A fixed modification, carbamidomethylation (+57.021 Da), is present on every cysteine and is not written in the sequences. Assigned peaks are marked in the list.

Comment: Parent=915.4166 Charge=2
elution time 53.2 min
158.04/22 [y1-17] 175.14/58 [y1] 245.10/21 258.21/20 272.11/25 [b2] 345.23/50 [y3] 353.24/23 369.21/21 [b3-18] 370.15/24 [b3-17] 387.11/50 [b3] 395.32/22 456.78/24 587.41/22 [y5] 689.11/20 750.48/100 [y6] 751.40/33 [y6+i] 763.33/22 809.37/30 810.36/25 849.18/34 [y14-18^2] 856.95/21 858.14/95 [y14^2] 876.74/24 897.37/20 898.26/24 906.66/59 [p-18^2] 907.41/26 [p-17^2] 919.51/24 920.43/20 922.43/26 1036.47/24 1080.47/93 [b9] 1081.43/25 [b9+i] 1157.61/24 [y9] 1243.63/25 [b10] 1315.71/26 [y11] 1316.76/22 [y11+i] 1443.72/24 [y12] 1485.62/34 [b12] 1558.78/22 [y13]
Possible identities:
- N[+0.9840]RDQGTYEDYLEGLR - almost certain
Modified residues: deamidation on N1
Elemental formula: C77H116N22O30
Mass error: -2.3 ppm
Share of listed intensity explained: 70%
Bond coverage: 9 of 14
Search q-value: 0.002
Protein: Myosin light chain 6B (Myl6b, Q8CI43)
Residues: 136-150
Observed mass: 1828.819 Da

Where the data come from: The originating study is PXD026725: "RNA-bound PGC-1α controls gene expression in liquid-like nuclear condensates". The analysed material came from Mus musculus. Digestion enzyme: trypsin. The fragment scans are low resolution (about ±0.5 m/z).